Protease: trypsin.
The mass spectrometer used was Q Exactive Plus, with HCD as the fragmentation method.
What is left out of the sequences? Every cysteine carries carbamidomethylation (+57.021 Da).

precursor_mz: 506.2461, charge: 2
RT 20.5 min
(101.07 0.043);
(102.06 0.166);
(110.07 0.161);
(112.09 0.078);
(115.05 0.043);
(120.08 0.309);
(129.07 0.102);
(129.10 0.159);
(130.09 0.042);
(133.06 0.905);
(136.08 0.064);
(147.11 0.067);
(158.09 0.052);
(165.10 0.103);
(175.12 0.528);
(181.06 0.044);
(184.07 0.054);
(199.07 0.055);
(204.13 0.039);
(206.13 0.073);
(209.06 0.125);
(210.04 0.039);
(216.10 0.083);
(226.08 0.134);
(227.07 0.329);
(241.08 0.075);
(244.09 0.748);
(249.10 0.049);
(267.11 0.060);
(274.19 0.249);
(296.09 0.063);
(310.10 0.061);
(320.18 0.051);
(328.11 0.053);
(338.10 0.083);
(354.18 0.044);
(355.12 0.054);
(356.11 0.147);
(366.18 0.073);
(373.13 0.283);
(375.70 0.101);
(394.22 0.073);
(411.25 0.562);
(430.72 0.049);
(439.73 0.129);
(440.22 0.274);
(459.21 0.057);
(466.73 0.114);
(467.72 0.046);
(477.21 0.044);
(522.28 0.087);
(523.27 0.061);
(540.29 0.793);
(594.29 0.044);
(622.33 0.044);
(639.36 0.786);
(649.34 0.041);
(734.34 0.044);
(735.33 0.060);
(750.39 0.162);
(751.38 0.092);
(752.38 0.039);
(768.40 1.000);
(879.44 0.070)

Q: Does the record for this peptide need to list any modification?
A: No modifications to list.

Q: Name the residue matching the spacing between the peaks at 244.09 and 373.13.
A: Delta = 129.04; match: glutamate (E) (residue mass 129.04).

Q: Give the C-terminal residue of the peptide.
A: Arginine [R].

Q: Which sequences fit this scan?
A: DQEVEHVR
ID confidence: 99%

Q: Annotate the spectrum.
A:
y1 +R 175.12
y2 +V 274.19
y3 +H 411.25
y4 +E 540.29
y5 +V 639.36
y5^2+ 320.18
y6 +E 768.40
b2 +DQ 244.09
b3 +E 373.13
y1-NH3 158.09
y3-NH3 394.22
y4-H2O 522.28
y4-NH3 523.27
y5-NH3 622.33
y6-H2O 750.39
y6-H2O^2+ 375.70
y7-NH3 879.44
y7-H2O^2+ 439.73
y7-NH3^2+ 440.22
b2-H2O 226.08
b2-NH3 227.07
b3-H2O 355.12
b3-NH3 356.11
a2 216.10
internal EH-H2O 249.10
internal EH 267.11
internal VEH 366.18
immonium Q 101.07
immonium E 102.06
immonium H 110.07
immonium R-NH3 112.09

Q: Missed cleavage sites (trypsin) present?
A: There are none.

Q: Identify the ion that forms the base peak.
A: The identity of the m/z 768.40 peak is y6: the last 6 residues (EVEHVR), charge 1+.

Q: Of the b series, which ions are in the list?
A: b2 and b3.

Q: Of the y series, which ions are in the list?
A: y1, y2, y3, y4, y5 and y6.